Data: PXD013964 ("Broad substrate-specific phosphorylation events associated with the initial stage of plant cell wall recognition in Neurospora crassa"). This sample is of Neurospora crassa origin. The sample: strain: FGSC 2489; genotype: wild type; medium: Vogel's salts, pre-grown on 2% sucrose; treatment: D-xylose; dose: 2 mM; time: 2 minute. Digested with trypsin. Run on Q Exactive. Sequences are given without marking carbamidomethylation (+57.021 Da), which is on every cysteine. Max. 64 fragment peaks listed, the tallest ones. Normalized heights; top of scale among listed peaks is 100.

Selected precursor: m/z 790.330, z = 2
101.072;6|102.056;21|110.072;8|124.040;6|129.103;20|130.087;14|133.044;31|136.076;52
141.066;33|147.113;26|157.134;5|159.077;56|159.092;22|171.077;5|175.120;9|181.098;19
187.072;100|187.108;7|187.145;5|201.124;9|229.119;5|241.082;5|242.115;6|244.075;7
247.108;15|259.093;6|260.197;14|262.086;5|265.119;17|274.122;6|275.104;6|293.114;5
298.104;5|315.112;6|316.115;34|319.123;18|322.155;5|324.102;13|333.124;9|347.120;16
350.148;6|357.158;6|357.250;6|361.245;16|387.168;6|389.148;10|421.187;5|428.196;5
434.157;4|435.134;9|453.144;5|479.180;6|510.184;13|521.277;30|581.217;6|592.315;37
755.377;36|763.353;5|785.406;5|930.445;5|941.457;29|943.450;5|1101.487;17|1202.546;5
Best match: GEEYCWYACTIK - very strong
PTMs: only the fixed ones | Monoisotopic mass: 1578.6483 Da | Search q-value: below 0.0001 | Taxon: Neurospora crassa
Peak assignments:
- imm E, 102.056
- y1-H2O, 129.103
- y1-NH3, 130.087
- imm C(cam), 133.044
- imm Y, 136.076
- y1, 147.113
- a2, 159.077
- imm W, 159.092
- b2, 187.072
- internal EE-H2O, 241.082
- internal CT-H2O, 244.075
- internal EE, 259.093
- y2, 260.197
- internal CT, 262.086
- internal EY-CO, 265.119
- internal EY-H2O, 275.104
- internal EY, 293.114
- b3-H2O, 298.104
- internal ACT-H2O, 315.112
- b3, 316.115
- internal CW-CO, 319.123
- internal WY-CO, 322.155
- internal YC, 324.102
- internal ACT, 333.124
- internal CW, 347.120
- internal WY, 350.148
- y3, 361.245
- internal WYA, 421.187
- internal EYC-H2O, 435.134
- internal EYC, 453.144
- b4, 479.180
- internal YCW, 510.184
- y4, 521.277
- internal CWYA, 581.217
- y5, 592.315
- y6, 755.377
- y7, 941.457
- y8, 1101.487